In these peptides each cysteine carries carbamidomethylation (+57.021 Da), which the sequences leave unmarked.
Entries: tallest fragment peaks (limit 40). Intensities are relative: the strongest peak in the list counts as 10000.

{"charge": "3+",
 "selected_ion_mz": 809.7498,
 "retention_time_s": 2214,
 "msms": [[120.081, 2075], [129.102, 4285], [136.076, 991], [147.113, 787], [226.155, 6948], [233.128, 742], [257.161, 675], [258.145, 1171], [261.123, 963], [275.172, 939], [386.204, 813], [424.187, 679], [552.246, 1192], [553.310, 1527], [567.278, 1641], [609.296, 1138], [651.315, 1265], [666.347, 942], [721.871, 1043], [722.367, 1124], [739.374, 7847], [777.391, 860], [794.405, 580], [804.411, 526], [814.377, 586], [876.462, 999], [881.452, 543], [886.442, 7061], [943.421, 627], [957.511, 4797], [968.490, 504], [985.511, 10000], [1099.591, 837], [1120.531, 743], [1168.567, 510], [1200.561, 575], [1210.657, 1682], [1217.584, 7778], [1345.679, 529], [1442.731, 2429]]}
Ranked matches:
  RPLADADFVPKPYYQVYEQK, 0.99
Mods: none
Chemical formula: C114H167N27O32
Backbone bonds with an ion: 12 of 19
What each peak is: immonium F 120.08; y1-H2O 129.10; immonium Y 136.08; y1 147.11; int. PK 226.16; int. PY-CO 233.13; y2-H2O 257.16; y2-NH3 258.15; int. PY 261.12; y2 275.17; y3-H2O 386.20; int. PYY 424.19; int. PYYQ 552.25; b5 553.31; y4 567.28; y9++ 609.30; int. PYYQV 651.32; y5 666.35; y11++ 721.87; y11++ isotope 722.37; b7 739.37; int. PKPYYQ 777.39; y6 794.41; int. PYYQVY 814.38; b15++ 881.45; b8 886.44; a9 957.51; b9-NH3 968.49; b9 985.51; y8 1120.53; y9-NH3 1200.56; b11 1210.66; y9 1217.58; y10 1345.68; y11 1442.73

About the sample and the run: The sample material stems from Prevotella intermedia ATCC 25611 = DSM 20706. The sample: strain: ATCC 25611. Peptides were generated by digestion with trypsin. The instrument in this experiment was Orbitrap Fusion Lumos; ions were fragmented by HCD.